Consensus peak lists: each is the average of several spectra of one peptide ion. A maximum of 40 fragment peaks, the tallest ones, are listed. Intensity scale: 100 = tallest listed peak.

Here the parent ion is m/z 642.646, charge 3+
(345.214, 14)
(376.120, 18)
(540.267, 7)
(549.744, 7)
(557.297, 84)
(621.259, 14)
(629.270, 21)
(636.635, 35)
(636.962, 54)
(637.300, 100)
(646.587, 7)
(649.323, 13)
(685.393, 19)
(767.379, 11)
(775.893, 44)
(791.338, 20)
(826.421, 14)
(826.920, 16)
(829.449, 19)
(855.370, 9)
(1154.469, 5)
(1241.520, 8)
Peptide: C[+57.0215]NTPRPENQGSKPDGLR
Confidence in the match: 0.99
Modified residues: carbamidomethylation on C1
Molecular formula: C77H128N28O28S
Monoisotopic mass: 1924.9174 Da
Residues the ladder does not order: C1-N2, P4-R5, P6-E7, N8-Q9, P13-D14, G15-R17
Labelled peaks: 345.214 is y3, 376.120 is b3, 540.267 is y5-NH3, 557.297 is y5, 621.259 is b11(2+), 629.270 is b5, 636.635 is prec-H2O(3+), 636.962 is prec-NH3(3+), 637.300 is prec-NH3(3+) iso1, 649.323 is y12(2+), 685.393 is y6, 767.379 is y14-NH3(2+), 775.893 is y14(2+), 791.338 is b14(2+), 826.421 is y15(2+), 826.920 is y15(2+) iso1, 829.449 is y8, 855.370 is b7, 1154.469 is b10, 1241.520 is b11

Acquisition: The biological material was derived from Zea mays. Precursor fragmentation: CID.